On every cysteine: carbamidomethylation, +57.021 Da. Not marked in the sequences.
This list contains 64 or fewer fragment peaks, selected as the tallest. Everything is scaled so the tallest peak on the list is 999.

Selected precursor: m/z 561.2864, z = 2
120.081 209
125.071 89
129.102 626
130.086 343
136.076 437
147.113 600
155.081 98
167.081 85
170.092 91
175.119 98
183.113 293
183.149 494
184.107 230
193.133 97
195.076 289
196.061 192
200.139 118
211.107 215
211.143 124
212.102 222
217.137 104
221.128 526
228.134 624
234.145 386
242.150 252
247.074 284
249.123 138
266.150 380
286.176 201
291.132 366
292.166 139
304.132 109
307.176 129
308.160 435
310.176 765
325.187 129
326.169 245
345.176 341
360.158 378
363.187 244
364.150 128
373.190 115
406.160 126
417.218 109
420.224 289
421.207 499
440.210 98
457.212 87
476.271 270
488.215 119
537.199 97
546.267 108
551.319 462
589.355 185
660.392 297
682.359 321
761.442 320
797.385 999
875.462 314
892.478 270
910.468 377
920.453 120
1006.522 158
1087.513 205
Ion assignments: 797.385 y6, 310.176 y2, 129.102 y1-18, 147.113 y1, 421.207 y3-17, 551.319 y4, 136.076 Y immonium, 308.160 b3-17, 360.158 internal LDM, 910.468 y7, 130.086 y1-17, 682.359 y5, 195.076 b2-17, 420.224 y3-18, 326.169 internal PLD, 184.107 a2, 212.102 b2, 292.166 y2-18, 325.187 b3, 307.176 b3-18, 488.215 internal DMIQ, 373.190 internal MIQ, 440.210 b4, 457.212 internal PLDM
Peptide call: NPLDMIQYK
Confidence: 99%
PTMs: none
Monoisotopic mass: 1120.5587 Da
Error: -0.4 ppm
Share of listed intensity explained: 48%
Neutral mass: 1120.558 Da

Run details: Organisms in this study: Spodoptera frugiperda and Trichoplusia ni. Recorded for this sample: strain: Sf21; material: cells; extract: tryptic peptides, high pH reversed-phase prefractionated; method: MaxQuant Andromeda peak list, HCD FTMS. Proteins were subjected to digestion with trypsin. The peak lists were processed by MaxQuant, which moves fragments of known charge to their 1+ m/z.